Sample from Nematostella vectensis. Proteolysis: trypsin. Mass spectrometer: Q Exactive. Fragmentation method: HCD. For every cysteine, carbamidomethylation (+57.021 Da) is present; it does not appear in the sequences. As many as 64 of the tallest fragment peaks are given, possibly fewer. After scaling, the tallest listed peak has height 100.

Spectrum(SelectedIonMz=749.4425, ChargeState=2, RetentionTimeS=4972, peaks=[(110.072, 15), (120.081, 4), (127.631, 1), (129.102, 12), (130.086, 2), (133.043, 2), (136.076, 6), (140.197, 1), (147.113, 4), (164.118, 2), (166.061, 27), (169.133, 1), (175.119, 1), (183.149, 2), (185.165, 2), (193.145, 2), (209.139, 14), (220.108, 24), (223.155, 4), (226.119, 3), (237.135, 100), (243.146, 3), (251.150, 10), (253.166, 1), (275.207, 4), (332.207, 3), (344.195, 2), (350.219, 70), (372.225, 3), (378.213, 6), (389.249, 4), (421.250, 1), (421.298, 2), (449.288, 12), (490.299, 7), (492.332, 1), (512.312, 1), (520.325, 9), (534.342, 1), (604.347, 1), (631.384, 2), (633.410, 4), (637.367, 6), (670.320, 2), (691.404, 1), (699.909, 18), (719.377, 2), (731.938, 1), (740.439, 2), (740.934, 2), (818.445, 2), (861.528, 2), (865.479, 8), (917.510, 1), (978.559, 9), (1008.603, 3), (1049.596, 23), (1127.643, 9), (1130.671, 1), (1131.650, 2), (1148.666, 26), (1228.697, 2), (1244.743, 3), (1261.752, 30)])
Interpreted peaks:
m/z 237.14: b2
m/z 350.22: b3
m/z 1261.75: y11
m/z 1148.67: y10
m/z 1049.60: y9
m/z 699.91: y12(2+)
m/z 110.07: immonium H
m/z 209.14: a2
m/z 129.10: y1-18
m/z 449.29: b4
m/z 251.15: internal HL
m/z 978.56: y8
m/z 520.33: b5
m/z 865.48: y7
m/z 490.30: y4
m/z 637.37: y5
m/z 389.25: y3
m/z 633.41: b6
m/z 120.08: immonium F
m/z 147.11: y1
m/z 223.16: internal HL-28
m/z 275.21: y2
m/z 243.15: internal NK
m/z 332.21: b3-18
m/z 372.23: y3-17
m/z 631.38: y11(2+)
m/z 861.53: b8
m/z 740.93: precursor-17(2+)
m/z 740.44: precursor-18(2+)
m/z 1131.65: y10-17
m/z 130.09: y1-17
m/z 344.20: internal TNK
m/z 492.33: a5
Shortlist: {"VHLVALDIFTNKK": "almost certain"}
Chemical formula: C70H116N18O18
Calculated mass: 1496.8715 Da
Error: -0.7 ppm
Explained intensity: 78%
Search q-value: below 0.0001
From protein: Eukaryotic translation initiation factor 5A (NEMVEDRAFT_v1g176002, A7T0N1)
Taxon: Nematostella vectensis
Neutral mass: 1496.870 Da
Stretches of unproven order: D7-I8